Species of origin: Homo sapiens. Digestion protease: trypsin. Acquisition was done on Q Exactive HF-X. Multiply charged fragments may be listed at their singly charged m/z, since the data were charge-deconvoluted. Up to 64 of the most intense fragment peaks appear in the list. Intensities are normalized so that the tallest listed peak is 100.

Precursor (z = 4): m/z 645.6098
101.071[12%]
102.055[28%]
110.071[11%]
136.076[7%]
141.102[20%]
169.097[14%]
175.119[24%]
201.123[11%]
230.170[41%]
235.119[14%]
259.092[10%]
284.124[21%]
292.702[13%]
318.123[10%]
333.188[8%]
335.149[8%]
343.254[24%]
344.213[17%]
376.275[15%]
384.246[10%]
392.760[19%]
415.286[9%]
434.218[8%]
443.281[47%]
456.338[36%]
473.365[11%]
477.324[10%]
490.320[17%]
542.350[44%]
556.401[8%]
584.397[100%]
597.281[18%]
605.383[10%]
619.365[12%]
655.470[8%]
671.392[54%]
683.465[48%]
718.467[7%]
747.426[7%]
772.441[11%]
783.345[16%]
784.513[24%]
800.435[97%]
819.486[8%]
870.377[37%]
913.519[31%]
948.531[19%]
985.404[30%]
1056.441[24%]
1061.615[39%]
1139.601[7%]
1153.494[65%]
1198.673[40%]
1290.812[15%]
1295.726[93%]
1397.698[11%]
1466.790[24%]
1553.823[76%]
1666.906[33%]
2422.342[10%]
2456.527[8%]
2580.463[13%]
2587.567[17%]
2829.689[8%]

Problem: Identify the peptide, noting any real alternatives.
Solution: (+229.16)-NVVEELLSGNPHIEK(+229.16)ESAR (firm)

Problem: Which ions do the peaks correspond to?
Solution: imm E at 102.055, imm H at 110.071, y1 at 175.119, int LS at 201.123, whole tag at 230.170, int PH at 235.119, int EE at 259.092, y3 at 333.188, b1 at 344.213, a2 at 415.286, b2 at 443.281, b3 at 542.350, b4 at 671.392, a5 at 772.441, b5 at 800.435, y5 at 819.486, b6 at 913.519, y6 at 948.531, y7 at 1061.615, y8 at 1198.673, y9 at 1295.726, y11 at 1466.790, y12 at 1553.823, y13 at 1666.906